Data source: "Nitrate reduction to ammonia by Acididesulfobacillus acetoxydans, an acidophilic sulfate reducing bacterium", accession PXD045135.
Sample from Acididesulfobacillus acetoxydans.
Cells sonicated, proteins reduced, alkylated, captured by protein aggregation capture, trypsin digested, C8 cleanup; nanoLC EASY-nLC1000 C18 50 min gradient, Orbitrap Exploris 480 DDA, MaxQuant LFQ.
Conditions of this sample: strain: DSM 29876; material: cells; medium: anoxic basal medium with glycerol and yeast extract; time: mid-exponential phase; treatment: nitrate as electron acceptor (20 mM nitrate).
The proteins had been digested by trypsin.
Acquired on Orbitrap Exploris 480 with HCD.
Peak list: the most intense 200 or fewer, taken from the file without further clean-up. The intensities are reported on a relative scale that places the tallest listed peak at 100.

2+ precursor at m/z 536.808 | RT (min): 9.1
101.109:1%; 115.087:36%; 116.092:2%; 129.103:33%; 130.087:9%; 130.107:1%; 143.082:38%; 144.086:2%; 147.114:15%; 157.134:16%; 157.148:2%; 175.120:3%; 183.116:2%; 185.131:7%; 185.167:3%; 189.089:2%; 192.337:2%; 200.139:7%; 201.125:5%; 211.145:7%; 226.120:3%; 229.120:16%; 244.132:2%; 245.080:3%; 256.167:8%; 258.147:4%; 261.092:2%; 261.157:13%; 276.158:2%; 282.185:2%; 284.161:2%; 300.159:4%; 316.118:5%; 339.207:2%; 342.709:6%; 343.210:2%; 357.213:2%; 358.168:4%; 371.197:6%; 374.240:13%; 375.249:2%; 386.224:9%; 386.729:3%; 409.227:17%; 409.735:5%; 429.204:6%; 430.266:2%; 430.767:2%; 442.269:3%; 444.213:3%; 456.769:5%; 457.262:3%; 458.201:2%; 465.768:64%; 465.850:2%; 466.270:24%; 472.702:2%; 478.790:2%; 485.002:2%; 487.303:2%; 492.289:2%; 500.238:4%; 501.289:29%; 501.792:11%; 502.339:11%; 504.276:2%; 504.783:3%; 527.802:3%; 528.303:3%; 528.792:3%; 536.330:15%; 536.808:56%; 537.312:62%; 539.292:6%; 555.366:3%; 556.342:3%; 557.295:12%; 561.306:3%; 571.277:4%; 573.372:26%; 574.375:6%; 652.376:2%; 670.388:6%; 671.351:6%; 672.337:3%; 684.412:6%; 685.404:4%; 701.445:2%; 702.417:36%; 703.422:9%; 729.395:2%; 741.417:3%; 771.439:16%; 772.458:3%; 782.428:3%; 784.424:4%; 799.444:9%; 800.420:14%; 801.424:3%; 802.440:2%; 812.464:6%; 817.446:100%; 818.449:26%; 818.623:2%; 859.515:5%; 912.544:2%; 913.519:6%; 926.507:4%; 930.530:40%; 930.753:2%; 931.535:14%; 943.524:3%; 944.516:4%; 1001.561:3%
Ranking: {"AALDEAKLNK": 0.99}
Molecular formula: C46H81N13O16 | Monoisotopic mass: 1071.5924 Da | Explained intensity: 81% | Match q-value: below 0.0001 | From protein: RNA polymerase sigma factor 54 interaction domain protein (DEACI_0791, A0A8S0X6T4) | Protein's organism: Acididesulfobacillus acetoxydans | Precursor neutral mass: 1071.601 Da | Order not shown by the fragments: none
Fragment annotation: 101.109 is immonium K, 115.087 is a2+, 116.092 is a2+ iso1, 129.103 is y1-H2O+, 130.087 is y1-NH3+, 130.107 is y1-H2O+ iso1, 143.082 is b2+, 144.086 is b2+ iso1, 147.114 is y1+, 157.134 is internal AL-CO, 185.131 is internal AL, 200.139 is internal AK, 201.125 is internal LD-CO, 229.120 is internal LD, 244.132 is y2-NH3+, 245.080 is internal DE, 256.167 is b3+, 261.157 is y2+, 300.159 is internal ALD, 316.118 is internal DEA, 342.709 is y6-H2O++, 343.210 is y6-H2O++ iso1, 357.213 is y3-NH3+, 371.197 is b4+, 374.240 is y3+, 409.227 is y7++, 429.204 is internal ALDE, 442.269 is internal EAKL, 444.213 is internal DEAK, 456.769 is y8-H2O++, 457.262 is y8-NH3++, 465.768 is y8++, 466.270 is y8++ iso1, 492.289 is y9-H2O++, 500.238 is b5+, 501.289 is y9++, 501.792 is y9++ iso1, 502.339 is y4+, 527.802 is prec-H2O++, 528.303 is prec-H2O++ iso1, 536.808 is prec++, 537.312 is prec++ iso1, 556.342 is y5-NH3+, 571.277 is b6+, 573.372 is y5+, 574.375 is y5+ iso1, 684.412 is y6-H2O+, 702.417 is y6+, 703.422 is y6+ iso1, 799.444 is y7-H2O+, 800.420 is y7-NH3+, 801.424 is y7-NH3+ iso1, 812.464 is b8+, 817.446 is y7+, 818.449 is y7+ iso1, 926.507 is b9+, 930.530 is y8+, 931.535 is y8+ iso1, 1001.561 is y9+